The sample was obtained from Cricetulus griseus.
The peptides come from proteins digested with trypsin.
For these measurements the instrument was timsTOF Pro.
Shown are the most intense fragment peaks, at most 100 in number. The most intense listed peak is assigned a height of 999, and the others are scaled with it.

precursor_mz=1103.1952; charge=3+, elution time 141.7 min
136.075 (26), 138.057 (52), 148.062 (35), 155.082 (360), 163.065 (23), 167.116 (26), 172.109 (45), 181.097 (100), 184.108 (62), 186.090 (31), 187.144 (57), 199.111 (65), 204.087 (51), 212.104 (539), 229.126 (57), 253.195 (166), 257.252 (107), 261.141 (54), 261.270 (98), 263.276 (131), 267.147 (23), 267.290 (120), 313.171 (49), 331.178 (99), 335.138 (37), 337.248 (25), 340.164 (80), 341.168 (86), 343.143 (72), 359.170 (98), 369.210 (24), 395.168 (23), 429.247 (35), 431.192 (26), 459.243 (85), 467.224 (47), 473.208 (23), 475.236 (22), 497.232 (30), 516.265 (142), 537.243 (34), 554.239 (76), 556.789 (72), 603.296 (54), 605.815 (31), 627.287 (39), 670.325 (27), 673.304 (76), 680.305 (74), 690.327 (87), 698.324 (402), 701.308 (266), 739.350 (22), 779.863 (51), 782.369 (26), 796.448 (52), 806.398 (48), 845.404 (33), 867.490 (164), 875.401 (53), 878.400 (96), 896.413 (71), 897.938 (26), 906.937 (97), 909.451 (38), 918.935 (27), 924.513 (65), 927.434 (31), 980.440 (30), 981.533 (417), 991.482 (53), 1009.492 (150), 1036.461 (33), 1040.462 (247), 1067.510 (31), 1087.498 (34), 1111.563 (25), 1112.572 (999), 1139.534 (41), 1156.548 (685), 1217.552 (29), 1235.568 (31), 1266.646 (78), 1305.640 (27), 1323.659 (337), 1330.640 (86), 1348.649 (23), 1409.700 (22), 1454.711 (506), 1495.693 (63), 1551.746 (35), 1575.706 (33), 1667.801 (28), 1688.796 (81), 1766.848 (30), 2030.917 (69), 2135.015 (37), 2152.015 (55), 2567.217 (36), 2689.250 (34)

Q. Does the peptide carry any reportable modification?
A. Yes, report a TMTpro tag on the N-terminus.

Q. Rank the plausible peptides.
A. (tmtpro)-LYQSAGGMPGGMPGGFPGGGAPPSGGASSGPTIE
Assignment confidence: secure

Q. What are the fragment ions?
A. 136.075 imm. Y; 148.062 y1; 155.082 internal PG; 212.104 internal PGG; 261.141 y2; 343.143 internal GGMP; 359.170 internal PGGF; 369.210 internal GPTI; 459.243 y4; 467.224 internal PPSGGA; 516.265 y5; 603.296 y6; 690.327 y7; 796.448 b4; 867.490 b5; 875.401 y10; 924.513 b6; 981.533 b7; 1112.572 b8; 1156.548 y13; 1266.646 b10; 1305.640 b11-H2O; 1323.659 b11; 1454.711 b12; 1495.693 y18; 1551.746 b13; 2135.015 b21-NH3; 2152.015 b21

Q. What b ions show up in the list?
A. b4, b5, b6, b7, b8, b10, b11, b12, b13 and b21.